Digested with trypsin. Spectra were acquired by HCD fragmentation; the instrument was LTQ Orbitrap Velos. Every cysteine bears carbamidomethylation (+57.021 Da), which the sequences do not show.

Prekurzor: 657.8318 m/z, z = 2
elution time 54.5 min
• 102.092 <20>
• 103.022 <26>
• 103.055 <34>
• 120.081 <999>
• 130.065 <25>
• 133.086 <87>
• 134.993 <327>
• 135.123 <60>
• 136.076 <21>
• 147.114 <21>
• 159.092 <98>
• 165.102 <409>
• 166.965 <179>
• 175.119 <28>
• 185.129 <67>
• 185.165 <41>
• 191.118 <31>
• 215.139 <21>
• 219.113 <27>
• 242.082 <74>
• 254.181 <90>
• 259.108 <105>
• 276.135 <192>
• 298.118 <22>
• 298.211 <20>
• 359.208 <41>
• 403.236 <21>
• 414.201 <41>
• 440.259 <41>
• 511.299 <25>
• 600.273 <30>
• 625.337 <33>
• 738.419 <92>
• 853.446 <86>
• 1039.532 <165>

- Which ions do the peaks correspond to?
  120.081 [F immonium], 276.135 [b2], 1039.532 [y8], 259.108 [b2-NH3], 159.092 [W immonium], 738.419 [y6], 254.181 [y2], 853.446 [y7], 135.123 [y1-H2O], 414.201 [internal DLNA], 440.259 [y3], 625.337 [y5], 511.299 [y4]

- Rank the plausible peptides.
  1. FQWDLNAWTK[Label:13C(6)]: 99%

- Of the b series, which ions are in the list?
  b2.

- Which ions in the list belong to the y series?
  y2, y3, y4, y5, y6, y7 and y8.